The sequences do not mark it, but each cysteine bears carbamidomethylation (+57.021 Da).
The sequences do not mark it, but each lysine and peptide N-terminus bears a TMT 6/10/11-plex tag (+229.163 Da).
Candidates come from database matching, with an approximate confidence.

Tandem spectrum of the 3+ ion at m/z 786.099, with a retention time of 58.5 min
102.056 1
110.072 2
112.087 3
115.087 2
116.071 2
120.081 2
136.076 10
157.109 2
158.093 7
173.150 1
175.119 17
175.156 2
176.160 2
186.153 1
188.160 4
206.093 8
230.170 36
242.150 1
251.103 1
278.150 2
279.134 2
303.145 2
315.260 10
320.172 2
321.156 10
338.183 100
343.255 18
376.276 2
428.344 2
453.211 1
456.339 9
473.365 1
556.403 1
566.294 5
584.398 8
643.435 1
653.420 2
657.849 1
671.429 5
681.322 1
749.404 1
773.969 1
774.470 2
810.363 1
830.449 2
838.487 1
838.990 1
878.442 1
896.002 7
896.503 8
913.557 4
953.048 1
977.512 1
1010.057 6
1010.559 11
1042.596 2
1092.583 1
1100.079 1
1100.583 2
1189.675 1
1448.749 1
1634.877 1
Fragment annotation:
| m/z | ion |
|---|---|
| 175.119 | y1 |
| 338.183 | y2 |
| 453.211 | y3 |
| 566.294 | y4 |
| 681.322 | y5 |
| 810.363 | y6 |
| 657.849 | y8++ |
| 343.255 | b1 |
| 456.339 | b2 |
| 584.398 | b3 |
| 671.429 | b4 |
| 913.557 | b6 |
| 1042.596 | b7 |
| 1189.675 | b8 |
| 773.969 | b9++ |
| 838.487 | b10++ |
| 896.002 | b11++ |
| 1010.057 | b13++ |
| 157.109 | y1-H2O |
| 158.093 | y1-NH3 |
| 320.172 | y2-H2O |
| 321.156 | y2-NH3 |
| 878.442 | y12-NH3++ |
| 653.420 | b4-H2O |
| 315.260 | a1 |
| 428.344 | a2 |
| 556.403 | a3 |
| 643.435 | a4 |
| 242.150 | LQ internal |
| 749.404 | FKED internal |
| 102.056 | imm E |
| 112.087 | imm R-NH3 |
| 120.081 | imm F |
| 136.076 | imm Y |
| 230.170 | cleaved tag |
| 774.470 | b9++ isotope |
| 838.990 | b10++ isotope |
| 896.503 | b11++ isotope |
| 1010.559 | b13++ isotope |
Leading candidate: LLQSLEEFKEDIDYR - 99%
Modifications: only the fixed ones; Calculated monoisotopic mass: 2355.2728 Da; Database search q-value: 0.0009; Protein: Transcription elongation factor A protein-like 7 (Tceal7, A3KGA4); Neutral mass: 2355.275 Da; Order taken from the database: L5-E6

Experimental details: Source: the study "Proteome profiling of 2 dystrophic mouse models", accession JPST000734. The sample originates from Mus musculus. Recorded for this sample: strain: C57BL/6 background; material: tibialis anterior muscle; health: mixed: healthy and Duchenne muscular dystrophy models; multiplexed genotypes: wild type, mdx, mdx52 (3 mice each); fraction: IEF fraction 32. The digestion used trypsin. Data were collected with HCD fragmentation on Q Exactive.